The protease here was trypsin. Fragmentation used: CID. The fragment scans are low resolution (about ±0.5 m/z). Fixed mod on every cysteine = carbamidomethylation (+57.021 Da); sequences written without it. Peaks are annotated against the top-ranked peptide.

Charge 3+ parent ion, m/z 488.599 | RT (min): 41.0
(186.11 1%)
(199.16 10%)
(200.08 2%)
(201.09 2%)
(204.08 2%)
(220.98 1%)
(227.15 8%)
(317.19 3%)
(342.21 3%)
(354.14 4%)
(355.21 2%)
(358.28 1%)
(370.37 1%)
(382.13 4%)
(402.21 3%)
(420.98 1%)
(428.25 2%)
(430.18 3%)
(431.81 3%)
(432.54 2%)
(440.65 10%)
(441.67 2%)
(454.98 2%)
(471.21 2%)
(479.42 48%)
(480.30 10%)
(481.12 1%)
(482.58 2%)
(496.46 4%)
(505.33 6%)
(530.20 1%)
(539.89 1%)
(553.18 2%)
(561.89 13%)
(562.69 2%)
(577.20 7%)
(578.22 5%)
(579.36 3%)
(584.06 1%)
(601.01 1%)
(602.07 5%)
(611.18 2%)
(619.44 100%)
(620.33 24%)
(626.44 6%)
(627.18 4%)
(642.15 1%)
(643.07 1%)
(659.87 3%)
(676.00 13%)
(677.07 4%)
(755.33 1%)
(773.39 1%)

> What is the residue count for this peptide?
Residues: 12.

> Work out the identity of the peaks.
  199.16 a(2)
  227.15 b(2)
  342.21 b(3)
  440.65 y(7)++
  505.33 y(8)++
  561.89 y(9)++
  619.44 y(10)++
  676.00 y(11)++

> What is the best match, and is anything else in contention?
ILDIEPTEIHQR
Match probability: 0.98

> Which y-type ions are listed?
y7, y8, y9, y10 and y11.